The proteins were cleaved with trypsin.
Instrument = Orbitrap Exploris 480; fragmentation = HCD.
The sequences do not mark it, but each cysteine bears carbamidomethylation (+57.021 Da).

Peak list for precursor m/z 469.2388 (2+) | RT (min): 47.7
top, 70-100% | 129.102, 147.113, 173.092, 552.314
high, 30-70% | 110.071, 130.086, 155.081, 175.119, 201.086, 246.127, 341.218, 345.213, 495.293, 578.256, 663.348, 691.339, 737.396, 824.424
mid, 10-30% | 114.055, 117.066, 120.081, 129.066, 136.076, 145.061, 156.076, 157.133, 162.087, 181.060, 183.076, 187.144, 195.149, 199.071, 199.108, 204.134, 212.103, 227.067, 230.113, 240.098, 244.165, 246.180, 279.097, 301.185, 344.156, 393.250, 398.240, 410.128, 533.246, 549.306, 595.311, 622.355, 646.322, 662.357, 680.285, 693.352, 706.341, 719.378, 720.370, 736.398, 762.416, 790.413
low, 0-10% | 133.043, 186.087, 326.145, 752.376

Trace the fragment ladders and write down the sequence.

A neutral mass of 936.463 Da follows from the precursor at m/z 469.2388 with charge 2+.

Take water plus a proton (19.018) as the start and read the y series from the C-terminus:
y1 147.113: +128.095 = K
y2 244.165: +97.052 = P
y3 341.218: +97.053 = P
y4 398.240: +57.022 = G
y5 495.293: +97.053 = P
y6 552.314: +57.021 = G
y8 737.396: +185.082 = possibly A + N, or G + Q
y9 824.424: +87.028 = S
Gap between the last y ion and the whole peptide (MH+): 113.05 = A with the terminal +42.01

For the b series, read from the N-terminus and start from a proton (1.007):
b1 114.055: +113.048 = A with the terminal +42.01
b2 201.086: +87.031 = S

Combined: [Acetyl]-AS[185.082 Da]GPGPPK. These steps give only the mass of each gap.

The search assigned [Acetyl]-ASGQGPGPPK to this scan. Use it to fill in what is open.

185.082 Da is GQ, whose residues add up to 185.080.
Peptide mass: 936.466 Da (calculated).

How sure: confident
Labelled peaks: 147.113: y1+; 129.102: y1-H2O+; 552.314: y6+; 173.092: a2+; 341.218: y3+; 663.348: y7-NH3+; 130.086: y1-NH3+; 737.396: y8+; 201.086: b2+; 824.424: y9+; 495.293: y5+; 155.081: GP internal; 244.165: y2+; 145.061: SG internal; 114.055: b1+; 240.098: b3-H2O+; 117.066: SG-CO internal; 398.240: y4+; 212.103: GPG internal; 183.076: b2-H2O+; 230.113: a3+; 720.370: y8-NH3+; 186.087: GQ internal